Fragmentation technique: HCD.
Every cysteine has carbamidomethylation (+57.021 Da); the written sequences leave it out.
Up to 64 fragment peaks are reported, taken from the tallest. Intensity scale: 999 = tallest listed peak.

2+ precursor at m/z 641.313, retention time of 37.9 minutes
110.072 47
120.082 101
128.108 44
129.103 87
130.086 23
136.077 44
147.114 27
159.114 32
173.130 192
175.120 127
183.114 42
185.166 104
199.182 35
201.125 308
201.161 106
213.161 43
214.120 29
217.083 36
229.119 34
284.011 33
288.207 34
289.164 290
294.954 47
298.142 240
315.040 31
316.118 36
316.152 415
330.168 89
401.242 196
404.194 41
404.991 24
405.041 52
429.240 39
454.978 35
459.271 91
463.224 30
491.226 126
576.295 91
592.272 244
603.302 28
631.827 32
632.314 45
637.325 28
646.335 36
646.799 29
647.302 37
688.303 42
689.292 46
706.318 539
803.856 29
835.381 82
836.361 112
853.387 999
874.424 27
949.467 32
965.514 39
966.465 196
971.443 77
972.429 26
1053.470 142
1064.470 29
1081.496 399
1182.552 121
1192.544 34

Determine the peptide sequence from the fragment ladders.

The 2+ precursor at m/z 641.313 corresponds to a neutral mass of 1280.611 Da.

y series, reading in from the C-terminus, initial value water plus a proton (19.018):
y1 175.120: +156.102 = R
y? 289.164: +114.044 = possibly N, or G + G
y? 404.194: +115.030 = D
y? 491.226: +87.032 = S
y? 592.272: +101.046 = T
y? 706.318: +114.046 = N
y? 853.387: +147.069 = F
y? 966.465: +113.078 = L/I
y? 1081.496: +115.031 = D
y? 1182.552: +101.056 = T
Remainder from the last y ion to MH+: 99.07 = V

The b ladder begins at 1.007 (a proton) and is read from the N-terminus:
b2 201.125: +200.118 = possibly L/I + S, or T + V (order not shown)
b3 316.152: +115.027 = D
b4 429.240: +113.088 = L/I

The steps fix VTDLFNTSD<gap 114.044>R, where a mass stands for residues that they leave open. Any L could be I.

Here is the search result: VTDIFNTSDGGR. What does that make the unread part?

114.044 Da is GG, whose residues add up to 114.043.
The whole peptide comes to 1280.600 Da, against 1280.611 measured.

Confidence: 0.99
Fragment ions: 120.082 (immonium F); 173.130 (a2); 175.120 (y1); 183.114 (b2-H2O); 201.125 (b2); 217.083 (internal TD); 229.119 (internal DI); 289.164 (y3); 298.142 (b3-H2O); 316.152 (b3); 330.168 (internal TDI); 401.242 (a4); 404.194 (y4); 429.240 (b4); 491.226 (y5); 592.272 (y6); 632.314 (p-H2O++); 688.303 (y7-H2O); 689.292 (y7-NH3); 706.318 (y7); 835.381 (y8-H2O); 836.361 (y8-NH3); 853.387 (y8); 966.465 (y9); 1064.470 (y10-NH3); 1081.496 (y10); 1182.552 (y11)